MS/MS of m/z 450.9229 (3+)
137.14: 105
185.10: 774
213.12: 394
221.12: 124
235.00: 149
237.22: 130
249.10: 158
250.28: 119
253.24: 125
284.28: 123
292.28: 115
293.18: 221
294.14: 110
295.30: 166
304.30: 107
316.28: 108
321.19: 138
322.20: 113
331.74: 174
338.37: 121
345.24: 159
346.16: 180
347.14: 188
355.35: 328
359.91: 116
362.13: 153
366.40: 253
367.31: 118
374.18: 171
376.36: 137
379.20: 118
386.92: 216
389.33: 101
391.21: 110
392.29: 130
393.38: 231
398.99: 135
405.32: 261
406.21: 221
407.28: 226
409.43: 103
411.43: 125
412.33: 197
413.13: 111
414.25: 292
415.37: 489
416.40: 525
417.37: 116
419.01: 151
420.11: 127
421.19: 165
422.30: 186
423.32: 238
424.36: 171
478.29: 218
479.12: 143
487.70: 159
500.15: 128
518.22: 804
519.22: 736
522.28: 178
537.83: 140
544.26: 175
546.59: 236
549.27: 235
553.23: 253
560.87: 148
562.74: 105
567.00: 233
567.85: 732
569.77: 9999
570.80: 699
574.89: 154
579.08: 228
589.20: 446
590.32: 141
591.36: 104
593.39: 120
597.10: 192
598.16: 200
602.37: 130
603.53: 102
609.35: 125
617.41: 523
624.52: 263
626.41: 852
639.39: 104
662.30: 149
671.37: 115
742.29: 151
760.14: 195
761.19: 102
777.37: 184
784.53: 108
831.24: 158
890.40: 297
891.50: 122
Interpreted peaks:
185.10  a_2
213.12  b_2
478.29  y_4
549.27  y_5
569.77  y_10²⁺
626.41  y_11²⁺
890.40  y_8
891.50  y_8 13C
Best match: VITFIDLAGHEK[Label:13C(6)15N(2)] - very high, 99%
Modified residues: a heavy SILAC label on K12
Elemental formula: C56[13C]6H99N13[15N]2O18
Error: +2.5 ppm
Bonds covered: 5 of 11
Species: Homo sapiens
Order not fixed by the main ion series: T3-F4, I5-L7, G9-K12

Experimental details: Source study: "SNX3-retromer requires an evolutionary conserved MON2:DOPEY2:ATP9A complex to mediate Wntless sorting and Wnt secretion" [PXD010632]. The sample was taken from Homo sapiens. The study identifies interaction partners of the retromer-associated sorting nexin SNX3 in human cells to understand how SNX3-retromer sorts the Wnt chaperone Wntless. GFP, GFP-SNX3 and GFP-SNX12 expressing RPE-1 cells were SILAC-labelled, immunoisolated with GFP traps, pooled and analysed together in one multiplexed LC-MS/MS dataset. Experimental condition: strain: RPE-1; material: cell lysate; extract: GFP nanotrap immunoprecipitation; silac channels: GFP (light), GFP-SNX3 (medium), GFP-SNX12 (heavy). Enzyme used for proteolysis: trypsin. Acquired on LTQ Orbitrap Velos with CID. Expect fragment mass errors of up to 0.5 m/z.